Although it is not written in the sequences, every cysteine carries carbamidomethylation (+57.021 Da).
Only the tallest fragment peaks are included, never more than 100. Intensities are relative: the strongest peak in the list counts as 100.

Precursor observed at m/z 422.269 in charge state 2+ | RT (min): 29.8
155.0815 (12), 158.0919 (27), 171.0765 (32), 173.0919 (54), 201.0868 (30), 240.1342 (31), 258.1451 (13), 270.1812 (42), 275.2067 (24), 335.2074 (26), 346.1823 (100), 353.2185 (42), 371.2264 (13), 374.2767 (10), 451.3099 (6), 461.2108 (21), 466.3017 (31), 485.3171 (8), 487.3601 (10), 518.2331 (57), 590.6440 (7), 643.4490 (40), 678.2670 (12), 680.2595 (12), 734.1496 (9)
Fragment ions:
173.0919	a2
201.0868	b2
270.1812	int(GVL)
275.2067	y2
374.2767	y3
487.3601	y4
643.4490	y6
Match: AEGVLVKK
ID confidence: 98%
Modified residues: none | Elemental formula: C38H70N10O11 | Theoretical neutral mass: 842.5226 Da | Matched intensity: 31% | Bond coverage: 4 of 7 | Observed mass: 842.523 Da | Specificity: one end was not made by the enzyme | Stretches of unproven order: A1-E2, G3-V4

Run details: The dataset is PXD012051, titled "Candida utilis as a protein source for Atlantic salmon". Material from Salmo salar was analysed. Proteolysis was carried out with trypsin. The mass spectrometer used for acquisition was Q Exactive.